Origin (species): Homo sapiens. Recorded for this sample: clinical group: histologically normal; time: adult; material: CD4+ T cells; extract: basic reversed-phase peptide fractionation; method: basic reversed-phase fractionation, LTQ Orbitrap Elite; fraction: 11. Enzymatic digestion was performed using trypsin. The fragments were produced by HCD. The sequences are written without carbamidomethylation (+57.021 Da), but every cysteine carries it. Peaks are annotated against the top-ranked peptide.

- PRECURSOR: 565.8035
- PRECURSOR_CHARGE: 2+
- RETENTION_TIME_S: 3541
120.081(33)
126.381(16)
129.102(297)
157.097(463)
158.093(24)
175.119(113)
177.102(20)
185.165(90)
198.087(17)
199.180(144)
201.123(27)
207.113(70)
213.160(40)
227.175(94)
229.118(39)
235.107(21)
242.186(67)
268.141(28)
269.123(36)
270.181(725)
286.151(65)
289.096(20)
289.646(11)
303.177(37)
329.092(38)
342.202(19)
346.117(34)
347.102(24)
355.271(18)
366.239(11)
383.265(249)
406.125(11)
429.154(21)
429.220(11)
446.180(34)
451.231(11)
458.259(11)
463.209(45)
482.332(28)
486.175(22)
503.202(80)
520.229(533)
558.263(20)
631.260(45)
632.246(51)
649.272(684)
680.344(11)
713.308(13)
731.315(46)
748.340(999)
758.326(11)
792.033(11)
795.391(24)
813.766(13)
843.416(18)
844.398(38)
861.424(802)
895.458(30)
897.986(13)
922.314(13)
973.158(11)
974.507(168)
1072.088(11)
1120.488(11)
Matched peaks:
ion	m/z
y(1) +R	175.119
y(2) +Q	303.177
y(3) +C	463.209
y(4) +G	520.229
y(5) +E	649.272
y(6) +V	748.340
y(7) +I	861.424
y(8) +I	974.507
b(1) +[+43.0058]-L	157.097
b(2) +I	270.181
b(3) +I	383.265
b(4) +V	482.332
y(1)-NH3	158.093
y(2)-NH3	286.151
y(3)-NH3	446.180
y(4)-NH3	503.202
y(5)-H2O	631.260
y(5)-NH3	632.246
y(6)-NH3	731.315
y(7)-H2O	843.416
y(7)-NH3	844.398
a(1)	129.102
a(2)	242.186
a(3)	355.271
int(IV-CO)	185.165
int(II-CO)	199.180
int(VE-CO)	201.123
int(IV)	213.160
int(II)	227.175
int(VE)	229.118
int(CQ)	289.096
int(EGC-H2O)	329.092
int(IVE)	342.202
int(GCQ)	346.117
int(EGC)	347.102
Peptide: [+43.0058]-LIIVEGCQR 99%
Precursor mass error: +0.9 ppm
Explained intensity: 92%
Neutral mass: 1129.592 Da
Order not fixed by the main ion series: none